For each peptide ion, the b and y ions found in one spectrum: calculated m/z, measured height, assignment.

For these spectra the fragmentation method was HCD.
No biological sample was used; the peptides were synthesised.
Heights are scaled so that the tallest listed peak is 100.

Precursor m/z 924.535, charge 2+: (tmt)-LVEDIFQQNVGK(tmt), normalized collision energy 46
343.254 73 b1
376.276 12 y1
433.297 28 y2
442.323 26 b2
532.366 9 y3
571.365 17 b3
646.409 5 y4
686.392 100 b4
774.467 2 y5
799.476 14 b5
902.526 1 y6
946.545 6 b6
1074.603 2 b7

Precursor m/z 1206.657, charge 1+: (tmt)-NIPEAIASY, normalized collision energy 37
269.113 1 y2
344.213 100 b1
457.297 38 b2
554.350 2 b3
683.393 21 b4
754.430 14 b5
867.514 3 b6
938.551 1 b7

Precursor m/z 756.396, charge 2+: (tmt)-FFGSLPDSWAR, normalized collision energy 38
175.119 44 y1
246.156 6 y2
377.239 43 b1
432.235 4 y3
519.267 100 y4
524.307 14 b2
581.328 10 b3
634.294 1 y5
668.361 32 b4
731.347 12 y6
781.445 30 b5
844.431 3 y7
931.463 3 y8
988.485 10 y9
993.524 19 b7
1080.556 8 b8
1135.553 16 y10
1266.636 1 b9
1337.673 4 b10

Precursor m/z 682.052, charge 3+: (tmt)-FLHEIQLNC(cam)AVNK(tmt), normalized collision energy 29
314.194 7 b3²⁺
376.276 15 y1
378.716 42 b4²⁺
410.731 5 y5²⁺
435.258 25 b5²⁺
467.753 3 y6²⁺
490.323 66 b2
499.287 100 b6²⁺
524.295 2 y7²⁺
555.829 36 b7²⁺
589.387 50 y3
612.851 39 b8²⁺
627.382 10 b3
660.424 35 y4
692.866 41 b9²⁺
728.384 23 b10²⁺
756.424 20 b4
777.917 10 y11²⁺
820.455 26 y5
834.940 2 b12²⁺
869.508 23 b5
934.498 36 y6
997.567 14 b6
1047.582 16 y7
1110.651 7 b7
1175.640 6 y8
1224.694 5 b8

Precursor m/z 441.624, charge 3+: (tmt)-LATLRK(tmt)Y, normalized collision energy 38
182.081 11 y1
343.254 33 b1
348.224 4 y3²⁺
392.766 17 b5²⁺
404.766 6 y4²⁺
414.291 59 b2
455.290 6 y5²⁺
490.808 29 y6²⁺
515.339 100 b3
539.339 68 y2
628.423 17 b4
784.524 5 b5
980.609 2 y6

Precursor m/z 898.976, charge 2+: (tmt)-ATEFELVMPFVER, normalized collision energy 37
175.119 100 y1
301.207 73 b1
304.162 12 y2
402.255 32 b2
403.230 6 y3
531.298 63 b3
647.351 53 y5
678.366 31 b4
778.392 36 y6
807.409 100 b5
877.460 39 y7
920.493 97 b6
990.544 40 y8
1019.561 85 b7
1119.587 18 y9
1150.602 36 b8
1266.655 24 y10
1395.698 13 y11
1496.745 16 y12